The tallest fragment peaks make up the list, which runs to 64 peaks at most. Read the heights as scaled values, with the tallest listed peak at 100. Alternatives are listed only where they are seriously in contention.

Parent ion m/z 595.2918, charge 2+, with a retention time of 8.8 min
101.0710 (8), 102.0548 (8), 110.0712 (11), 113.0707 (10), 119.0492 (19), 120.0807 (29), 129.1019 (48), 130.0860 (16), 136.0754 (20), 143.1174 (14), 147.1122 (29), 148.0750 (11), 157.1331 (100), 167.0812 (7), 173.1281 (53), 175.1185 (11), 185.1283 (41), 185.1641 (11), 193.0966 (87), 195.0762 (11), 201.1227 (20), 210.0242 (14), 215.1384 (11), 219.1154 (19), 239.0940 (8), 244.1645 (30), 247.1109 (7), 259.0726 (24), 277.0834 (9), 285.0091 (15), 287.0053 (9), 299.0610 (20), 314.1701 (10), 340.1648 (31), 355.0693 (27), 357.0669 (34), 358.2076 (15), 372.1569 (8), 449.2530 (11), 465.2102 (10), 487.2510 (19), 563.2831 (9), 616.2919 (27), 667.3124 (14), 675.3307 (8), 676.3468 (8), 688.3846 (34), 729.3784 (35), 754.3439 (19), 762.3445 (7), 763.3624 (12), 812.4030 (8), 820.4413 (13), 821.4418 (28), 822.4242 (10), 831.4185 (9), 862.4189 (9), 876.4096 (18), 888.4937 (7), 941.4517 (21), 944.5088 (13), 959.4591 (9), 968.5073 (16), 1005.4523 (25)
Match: AIEM(ox)LEENPK
Est. probability: 99%
Modified residues: oxidation on M4
Chemical formula: C50H84N12O19S
Theoretical neutral mass: 1188.5696 Da
Explained intensity: 35%
Bonds covered: 8 of 9
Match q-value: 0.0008
Source protein: Serine palmitoyltransferase 1 (sptA, Q55FL5)
Location: 350-359
Species: Dictyostelium discoideum
Assignments: 147.1122: y1; 244.1645: y2; 358.2076: y3; 487.2510: y4; 616.2919: y5; 729.3784: y6; 876.4096: y7; 1005.4523: y8; 185.1283: b2; 314.1701: b3; 129.1019: y1-H2O; 130.0860: y1-NH3; 941.4517: y8-CH4SO; 157.1331: a2; 102.0548: E immonium

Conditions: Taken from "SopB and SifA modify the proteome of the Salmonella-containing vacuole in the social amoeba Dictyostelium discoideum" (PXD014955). Species listed for the study: Dictyostelium discoideum and Salmonella enterica subsp. enterica serovar Typhimurium str. 14028S. Proteins were cut into peptides with trypsin. Mass spectrometer: Q Exactive. Fragmentation method: HCD.